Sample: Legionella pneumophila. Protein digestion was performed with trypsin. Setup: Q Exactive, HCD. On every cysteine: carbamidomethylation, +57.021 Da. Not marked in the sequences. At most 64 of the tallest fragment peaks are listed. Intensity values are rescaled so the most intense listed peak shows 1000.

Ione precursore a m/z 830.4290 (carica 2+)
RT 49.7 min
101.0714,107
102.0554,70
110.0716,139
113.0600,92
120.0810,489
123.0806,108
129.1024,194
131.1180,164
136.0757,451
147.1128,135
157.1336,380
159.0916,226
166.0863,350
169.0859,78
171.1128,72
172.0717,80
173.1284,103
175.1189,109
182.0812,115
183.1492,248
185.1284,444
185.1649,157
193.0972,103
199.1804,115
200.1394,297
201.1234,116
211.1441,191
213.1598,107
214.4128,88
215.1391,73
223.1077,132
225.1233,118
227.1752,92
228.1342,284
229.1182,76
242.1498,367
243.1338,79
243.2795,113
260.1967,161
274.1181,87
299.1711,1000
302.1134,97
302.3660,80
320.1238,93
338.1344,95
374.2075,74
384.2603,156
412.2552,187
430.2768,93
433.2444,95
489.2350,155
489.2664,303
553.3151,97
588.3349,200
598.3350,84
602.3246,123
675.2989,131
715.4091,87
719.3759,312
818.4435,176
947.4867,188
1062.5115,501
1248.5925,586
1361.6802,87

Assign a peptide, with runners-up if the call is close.
ALNLWDEVMVNDLK
Estimated probability: 90%

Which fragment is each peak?
ion	m/z
imm. E	102.06
y(1)-H2O	129.10
y(1)	147.11
a(2)	157.13
imm. W	159.09
b(2)	185.13
internal-LN-CO	200.14
internal-EV-CO	201.12
internal-LN	228.13
internal-EV	229.12
y(2)	260.20
internal-WD-CO	274.12
b(3)	299.17
internal-WD	302.11
a(4)	384.26
b(4)	412.26
y(4)	489.27
y(5)	588.33
b(5)	598.34
y(6)	719.38
y(7)	818.44
y(8)	947.49
y(9)	1062.51
y(10)	1248.59
y(11)	1361.68

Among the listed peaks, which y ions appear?
y1, y2, y4, y5, y6, y7, y8, y9, y10 and y11.

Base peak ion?
m/z 299.1711 represents b(3), namely the first 3 residues (ALN), charge 1+.

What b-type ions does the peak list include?
b2, b3, b4 and b5.

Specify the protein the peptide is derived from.
Vitamin B12-dependent ribonucleotide reductase (C3928_08915, A0A2S6EYE6), residues 809 to 822 (other genes whose proteins hold it: 3).